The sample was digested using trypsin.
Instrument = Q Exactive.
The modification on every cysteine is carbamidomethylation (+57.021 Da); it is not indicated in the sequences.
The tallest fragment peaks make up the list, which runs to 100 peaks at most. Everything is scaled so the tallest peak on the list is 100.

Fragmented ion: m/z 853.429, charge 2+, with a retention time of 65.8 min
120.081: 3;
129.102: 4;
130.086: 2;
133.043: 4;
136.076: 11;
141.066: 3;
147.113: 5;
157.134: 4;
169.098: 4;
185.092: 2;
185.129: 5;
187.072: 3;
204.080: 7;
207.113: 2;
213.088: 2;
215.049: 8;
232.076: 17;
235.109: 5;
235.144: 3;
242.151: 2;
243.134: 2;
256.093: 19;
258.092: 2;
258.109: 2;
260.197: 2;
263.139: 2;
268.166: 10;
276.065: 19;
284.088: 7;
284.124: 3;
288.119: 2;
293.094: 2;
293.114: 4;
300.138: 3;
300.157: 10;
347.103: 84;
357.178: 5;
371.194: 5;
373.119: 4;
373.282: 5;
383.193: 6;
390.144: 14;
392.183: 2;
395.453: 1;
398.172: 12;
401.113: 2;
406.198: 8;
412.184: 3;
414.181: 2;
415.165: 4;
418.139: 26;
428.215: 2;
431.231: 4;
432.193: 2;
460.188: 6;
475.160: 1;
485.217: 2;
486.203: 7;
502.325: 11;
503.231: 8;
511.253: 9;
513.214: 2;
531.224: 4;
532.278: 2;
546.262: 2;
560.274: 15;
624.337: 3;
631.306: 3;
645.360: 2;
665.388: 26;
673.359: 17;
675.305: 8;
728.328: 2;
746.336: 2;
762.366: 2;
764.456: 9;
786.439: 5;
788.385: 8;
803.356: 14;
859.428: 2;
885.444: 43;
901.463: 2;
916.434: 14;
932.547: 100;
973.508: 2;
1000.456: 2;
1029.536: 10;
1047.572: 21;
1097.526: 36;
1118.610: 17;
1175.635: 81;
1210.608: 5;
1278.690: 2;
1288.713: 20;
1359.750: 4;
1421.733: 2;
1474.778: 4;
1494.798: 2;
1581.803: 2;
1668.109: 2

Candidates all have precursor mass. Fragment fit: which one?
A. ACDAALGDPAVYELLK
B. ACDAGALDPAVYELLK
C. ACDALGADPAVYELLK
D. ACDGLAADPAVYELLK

Select C (ACDALGADPAVYELLK).

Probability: 0.99
Matched peaks: 129.102 y1-18 | 130.086 y1-17 | 133.043 imm C(cam) | 136.076 imm Y | 147.113 y1 | 157.134 int(AL-28) | 169.098 int(PA) | 185.092 int(DP-28) | 185.129 int(AL) | 187.072 int(DA) | 204.080 a2 | 213.088 int(DP) | 232.076 b2 | 235.144 int(VY-28) | 242.151 int(ALG) | 243.134 int(EL) | 260.197 y2 | 263.139 int(VY) | 268.166 int(PAV) | 276.065 int(CD) | 284.124 int(ADP) | 293.114 int(YE) | 300.157 int(DAL) | 347.103 b3 | 357.178 int(DALG) | 373.282 y3 | 383.193 int(DPAV) | 390.144 a4 | 392.183 int(VYE) | 406.198 int(YEL) | 418.139 b4 | 431.231 int(PAVY) | 460.188 int(CDAL) | 502.325 y4 | 503.231 a5 | 513.214 b5-18 | 531.224 b5 | 560.274 int(PAVYE) | 665.388 y5 | 673.359 int(PAVYEL) | 764.456 y6 | 932.547 y8 | 1047.572 y9 | 1118.610 y10 | 1175.635 y11 | 1288.713 y12 | 1359.750 y13 | 1474.778 y14
Probably mixed in: SFYVLPDPLEEQNR (2+), giving 235.109 b2 | 398.172 b3 | 546.262 y4 | 675.305 y5 | 788.385 y6 | 885.444 y7 | 1097.526 y9 | 1210.608 y10